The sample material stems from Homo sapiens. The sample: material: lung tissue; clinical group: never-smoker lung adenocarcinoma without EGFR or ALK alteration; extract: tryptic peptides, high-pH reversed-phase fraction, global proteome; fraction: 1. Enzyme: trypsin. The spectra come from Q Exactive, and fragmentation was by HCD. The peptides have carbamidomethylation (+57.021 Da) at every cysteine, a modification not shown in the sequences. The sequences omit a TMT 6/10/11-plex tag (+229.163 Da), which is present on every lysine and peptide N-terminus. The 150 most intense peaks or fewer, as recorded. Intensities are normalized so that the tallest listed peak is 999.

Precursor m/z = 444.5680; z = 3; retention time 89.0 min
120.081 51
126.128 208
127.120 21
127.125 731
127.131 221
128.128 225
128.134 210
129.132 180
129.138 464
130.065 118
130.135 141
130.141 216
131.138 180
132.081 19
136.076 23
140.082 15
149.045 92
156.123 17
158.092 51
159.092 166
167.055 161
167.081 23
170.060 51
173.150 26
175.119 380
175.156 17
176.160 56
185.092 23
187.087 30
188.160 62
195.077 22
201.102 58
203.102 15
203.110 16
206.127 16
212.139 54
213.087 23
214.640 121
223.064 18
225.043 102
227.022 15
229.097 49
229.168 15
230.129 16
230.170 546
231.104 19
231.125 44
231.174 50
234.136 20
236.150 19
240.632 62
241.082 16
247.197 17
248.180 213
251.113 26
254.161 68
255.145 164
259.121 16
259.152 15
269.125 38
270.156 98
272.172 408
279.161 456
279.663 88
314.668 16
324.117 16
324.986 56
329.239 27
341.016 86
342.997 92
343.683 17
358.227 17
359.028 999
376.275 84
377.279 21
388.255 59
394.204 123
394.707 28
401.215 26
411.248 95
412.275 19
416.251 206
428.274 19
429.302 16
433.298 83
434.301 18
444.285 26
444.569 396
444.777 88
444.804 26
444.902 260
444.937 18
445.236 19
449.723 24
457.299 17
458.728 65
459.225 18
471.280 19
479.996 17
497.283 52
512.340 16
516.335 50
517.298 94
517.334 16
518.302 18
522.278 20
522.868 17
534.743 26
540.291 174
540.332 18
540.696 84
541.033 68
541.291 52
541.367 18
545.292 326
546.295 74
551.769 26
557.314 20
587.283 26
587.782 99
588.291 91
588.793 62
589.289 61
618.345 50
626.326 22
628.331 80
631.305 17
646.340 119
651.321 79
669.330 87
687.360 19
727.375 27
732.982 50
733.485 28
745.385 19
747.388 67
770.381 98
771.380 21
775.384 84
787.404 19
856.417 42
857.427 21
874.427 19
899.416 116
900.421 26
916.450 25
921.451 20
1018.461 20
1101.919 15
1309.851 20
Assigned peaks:
tag reporter: 126.128
tag reporter: 127.120
tag reporter: 127.125
tag reporter: 127.131
tag reporter: 128.128
tag reporter: 128.134
tag reporter: 129.132
tag reporter: 129.138
tag reporter: 130.135
tag reporter: 130.141
tag reporter: 131.138
y1-17: 158.092
W immonium: 159.092
y1: 175.119
y3-17^2: 206.127
y3^2: 214.640
whole tag: 230.170
whole tag isotope: 231.174
y2-18: 254.161
y2-17: 255.145
y4-18^2: 270.156
y2: 272.172
y4^2: 279.161
y4^2 isotope: 279.663
y5^2: 343.683
a1: 388.255
y6^2: 394.204
y6^2 isotope: 394.707
y3-17: 411.248
b1: 416.251
y3: 428.274
p^3: 444.569
p^3 isotope: 444.902
p^3 2nd isotope: 445.236
y7-18^2: 449.723
y7^2: 458.728
a2: 517.298
a2 isotope: 518.302
y4-17: 540.291
b2: 545.292
b2 isotope: 546.295
y4: 557.314
a3: 618.345
b3-18: 628.331
b3: 646.340
y5-17: 669.330
a4: 747.388
y6-17: 770.381
y6-17 isotope: 771.380
b4: 775.384
y6: 787.404
y7-17: 899.416
y7-17 isotope: 900.421
y7: 916.450
Rank 1: WETEERPR
Estimated probability: 0.99
Modifications: only the fixed ones | Molecular formula: C55[13C]4H91N16[15N]O18 | Theoretical neutral mass: 1330.6833 Da | Error: -0.8 ppm | Intensity explained: 64% | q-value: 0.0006 | Protein's organism: Homo sapiens | Termini: one end was not made by the enzyme | Order not fixed by the main ion series: none